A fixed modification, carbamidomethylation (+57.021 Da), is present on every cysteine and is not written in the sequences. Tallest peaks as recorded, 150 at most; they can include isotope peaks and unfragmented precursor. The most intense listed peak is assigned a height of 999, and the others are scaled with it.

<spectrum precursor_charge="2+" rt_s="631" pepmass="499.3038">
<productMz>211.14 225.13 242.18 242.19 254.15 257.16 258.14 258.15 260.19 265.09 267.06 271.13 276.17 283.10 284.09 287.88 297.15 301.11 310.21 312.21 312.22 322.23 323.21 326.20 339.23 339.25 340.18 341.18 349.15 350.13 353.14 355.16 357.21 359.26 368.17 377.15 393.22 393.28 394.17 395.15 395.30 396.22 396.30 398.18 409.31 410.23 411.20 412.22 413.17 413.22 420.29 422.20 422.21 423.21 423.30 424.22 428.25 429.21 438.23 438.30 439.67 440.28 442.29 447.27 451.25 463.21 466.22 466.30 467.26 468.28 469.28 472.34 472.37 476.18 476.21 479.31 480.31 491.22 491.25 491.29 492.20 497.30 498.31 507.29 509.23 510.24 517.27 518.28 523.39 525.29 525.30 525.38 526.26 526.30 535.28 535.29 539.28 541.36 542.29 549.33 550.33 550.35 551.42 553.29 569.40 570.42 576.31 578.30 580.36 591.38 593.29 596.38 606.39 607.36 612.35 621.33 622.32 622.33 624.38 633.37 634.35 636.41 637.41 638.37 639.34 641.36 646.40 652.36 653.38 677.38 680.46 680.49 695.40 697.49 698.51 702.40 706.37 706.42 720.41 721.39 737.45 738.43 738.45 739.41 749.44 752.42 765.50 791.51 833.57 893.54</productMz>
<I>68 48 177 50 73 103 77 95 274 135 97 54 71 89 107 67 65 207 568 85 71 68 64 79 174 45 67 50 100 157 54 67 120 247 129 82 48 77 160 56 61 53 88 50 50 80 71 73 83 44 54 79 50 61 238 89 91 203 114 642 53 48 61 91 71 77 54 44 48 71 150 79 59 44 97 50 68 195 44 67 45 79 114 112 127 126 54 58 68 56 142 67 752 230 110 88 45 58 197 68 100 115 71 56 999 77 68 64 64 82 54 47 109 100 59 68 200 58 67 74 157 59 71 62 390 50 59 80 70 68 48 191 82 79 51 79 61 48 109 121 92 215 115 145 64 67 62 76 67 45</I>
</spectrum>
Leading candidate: NGEKPIVLK (probable)
Modifications: none | Elemental formula: C45H80N12O13 | Theoretical neutral mass: 996.5968 Da | Bond coverage: 6 of 8 | Order not shown by the fragments: G2-E3, L8-K9
Annotated peaks: {"260.19": "y2+ +LK", "359.26": "y3+ +V", "472.34": "y4+ +I", "569.40": "y5+ +P", "697.49": "y6+ +K", "442.29": "y8++ +GE", "301.11": "b3+ +NGE", "429.21": "b4+ +K", "526.26": "b5+ +P", "639.34": "b6+ +I", "738.43": "b7+ +V", "680.46": "y6-NH3+", "283.10": "b3-H2O+", "284.09": "b3-NH3+", "411.20": "b4-H2O+", "509.23": "b5-NH3+", "621.33": "b6-H2O+", "622.32": "b6-NH3+", "720.41": "b7-H2O+", "721.39": "b7-NH3+", "310.21": "int. PIV", "339.23": "int. KPI", "438.30": "int. KPIV"}

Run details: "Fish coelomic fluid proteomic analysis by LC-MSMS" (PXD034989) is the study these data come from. Digested with trypsin. The instrument used was timsTOF Pro.